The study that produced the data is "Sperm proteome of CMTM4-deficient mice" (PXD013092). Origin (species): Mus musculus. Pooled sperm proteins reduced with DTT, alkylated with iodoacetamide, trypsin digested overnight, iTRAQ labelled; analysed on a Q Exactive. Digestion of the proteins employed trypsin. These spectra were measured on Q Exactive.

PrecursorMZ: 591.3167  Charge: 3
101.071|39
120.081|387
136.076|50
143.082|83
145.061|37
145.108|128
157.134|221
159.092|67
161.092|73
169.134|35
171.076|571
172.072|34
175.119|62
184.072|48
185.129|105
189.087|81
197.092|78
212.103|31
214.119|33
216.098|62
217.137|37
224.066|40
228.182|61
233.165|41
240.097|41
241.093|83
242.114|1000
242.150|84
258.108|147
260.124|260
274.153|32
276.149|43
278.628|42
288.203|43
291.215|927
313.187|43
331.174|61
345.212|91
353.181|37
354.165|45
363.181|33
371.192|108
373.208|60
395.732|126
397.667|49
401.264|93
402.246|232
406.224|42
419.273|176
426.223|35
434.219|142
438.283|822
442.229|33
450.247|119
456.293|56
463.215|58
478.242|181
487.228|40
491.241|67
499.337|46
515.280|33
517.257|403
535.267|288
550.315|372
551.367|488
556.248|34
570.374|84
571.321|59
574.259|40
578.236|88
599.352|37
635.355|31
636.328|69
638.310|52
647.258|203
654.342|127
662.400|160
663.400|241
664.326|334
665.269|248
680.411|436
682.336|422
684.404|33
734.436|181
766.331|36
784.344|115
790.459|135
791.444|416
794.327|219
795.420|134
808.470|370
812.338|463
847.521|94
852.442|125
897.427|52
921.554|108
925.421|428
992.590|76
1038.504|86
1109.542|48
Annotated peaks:
* 291.215 = y1
* 419.273 = y2
* 550.315 = y3
* 663.400 = y4
* 734.436 = y5
* 847.521 = y6
* 274.153 = b1
* 578.236 = b4
* 665.269 = b5
* 812.338 = b6
* 925.421 = b7
* 1038.504 = b8
* 1109.542 = b9
* 401.264 = y2-H2O
* 402.246 = y2-NH3
* 647.258 = b5-H2O
* 794.327 = b6-H2O
* 784.344 = a6
* 897.427 = a7
* 101.071 = imm(Q)
* 120.081 = imm(F)
* 145.108 = intact tag
Suggested sequence: [+144.1021]-ESGC[+57.0215]SFLLALMQK[+144.1021]
Certainty: very high, 99%
Calculated mass: 1770.9252 Da; Explained intensity: 32%; Bond coverage: 10 of 12; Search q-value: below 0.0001; Precursor neutral mass: 1770.928 Da